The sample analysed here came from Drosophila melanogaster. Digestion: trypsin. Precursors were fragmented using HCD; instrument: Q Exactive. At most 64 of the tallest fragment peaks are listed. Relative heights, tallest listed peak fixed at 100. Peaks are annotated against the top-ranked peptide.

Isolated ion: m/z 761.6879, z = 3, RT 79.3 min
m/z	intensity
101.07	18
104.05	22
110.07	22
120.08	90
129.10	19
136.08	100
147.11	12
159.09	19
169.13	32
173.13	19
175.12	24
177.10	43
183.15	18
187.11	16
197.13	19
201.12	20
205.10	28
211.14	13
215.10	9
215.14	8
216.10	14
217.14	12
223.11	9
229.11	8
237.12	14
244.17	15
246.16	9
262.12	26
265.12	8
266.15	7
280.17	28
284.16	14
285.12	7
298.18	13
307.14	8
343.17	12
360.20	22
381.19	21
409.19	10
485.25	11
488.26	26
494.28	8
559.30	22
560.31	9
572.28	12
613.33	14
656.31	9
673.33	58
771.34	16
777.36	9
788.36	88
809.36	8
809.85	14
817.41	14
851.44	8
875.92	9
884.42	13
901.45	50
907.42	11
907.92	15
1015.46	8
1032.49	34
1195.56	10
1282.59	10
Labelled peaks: 175.12 y1 +R; 246.16 y2 +A; 360.20 y3 +N; 488.26 y4 +Q; 559.30 y5 +A; 673.33 y6 +N; 788.36 y7 +D; 901.45 y8 +I; 1032.49 y9 +M; 1195.56 y10 +Y; 1282.59 y11 +S; 205.10 b2 +GF; 262.12 b3 +G; 409.19 b4 +F; 343.17 y3-17; 656.31 y6-17; 771.34 y7-17; 884.42 y8-17; 1015.46 y9-17; 177.10 a2; 381.19 a4; 197.13 int IT-18; 215.14 int IT; 216.10 int SQ; 237.12 int TY-28; 265.12 int TY; 101.07 immonium Q; 104.05 immonium M; 120.08 immonium F; 136.08 immonium Y
Match: GFGFITYSQSYMIDNAQNAR 99%
Molecular formula: C101H147N27O32S; Calculated monoisotopic mass: 2282.0426 Da; Precursor mass error: -0.3 ppm; Protein match: Heterogeneous nuclear ribonucleoprotein 87F (Hrb87F, P48810); Residues: 66-85; Species: Drosophila melanogaster; Order taken from the database: G1-F2, I5-Q9